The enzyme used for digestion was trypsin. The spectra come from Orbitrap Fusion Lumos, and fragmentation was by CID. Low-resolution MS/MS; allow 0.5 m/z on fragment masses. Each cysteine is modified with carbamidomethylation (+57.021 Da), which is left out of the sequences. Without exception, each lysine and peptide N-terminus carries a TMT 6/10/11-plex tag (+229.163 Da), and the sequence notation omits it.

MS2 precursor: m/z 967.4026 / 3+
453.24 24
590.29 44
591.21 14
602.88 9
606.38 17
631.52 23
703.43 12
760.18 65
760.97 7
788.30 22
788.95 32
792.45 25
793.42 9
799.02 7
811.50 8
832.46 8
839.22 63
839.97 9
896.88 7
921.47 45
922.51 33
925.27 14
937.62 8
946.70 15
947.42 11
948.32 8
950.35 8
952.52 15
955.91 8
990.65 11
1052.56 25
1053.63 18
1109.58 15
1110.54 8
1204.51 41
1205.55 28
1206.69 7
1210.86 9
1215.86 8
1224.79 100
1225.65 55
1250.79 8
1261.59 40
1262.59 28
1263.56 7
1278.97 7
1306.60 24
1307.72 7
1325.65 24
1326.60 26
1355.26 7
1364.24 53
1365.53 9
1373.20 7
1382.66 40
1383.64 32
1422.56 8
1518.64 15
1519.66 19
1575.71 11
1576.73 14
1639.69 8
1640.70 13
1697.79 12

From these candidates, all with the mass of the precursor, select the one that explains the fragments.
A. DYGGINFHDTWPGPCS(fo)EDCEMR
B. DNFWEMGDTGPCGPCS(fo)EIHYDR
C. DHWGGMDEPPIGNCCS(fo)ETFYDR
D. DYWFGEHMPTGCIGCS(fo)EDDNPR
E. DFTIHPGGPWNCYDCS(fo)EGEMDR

Candidate B, DNFWEMGDTGPCGPCS(fo)EIHYDR. Ion matches (b and y): 5 for A, 26 for B, 4 for C, 2 for D and 3 for E.

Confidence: fairly confident
Peak annotations: 453.24 y3 | 590.29 y4 | 703.43 y5 | 832.46 y6 | 947.42 y7 | 1204.51 y9 | 602.88 y9++ | 1261.59 y10 | 631.52 y10++ | 1518.64 y12 | 760.18 y12++ | 1575.71 y13 | 788.30 y13++ | 839.22 y14++ | 925.27 y16++ | 990.65 y17++ | 1278.97 y21++ | 606.38 b3 | 792.45 b4 | 921.47 b5 | 1052.56 b6 | 1109.58 b7 | 1325.65 b9 | 1382.66 b10 | 1639.69 b12 | 1224.79 b19++ | 1365.53 b10-NH3 | 811.50 b12-H2O++ | 839.97 b13-H2O++ | 591.21 y4 isotope | 793.42 b4 isotope | 922.51 b5 isotope | 948.32 y7 isotope | 1053.63 b6 isotope | 1110.54 b7 isotope | 1205.55 y9 isotope | 1262.59 y10 isotope | 1383.64 b10 isotope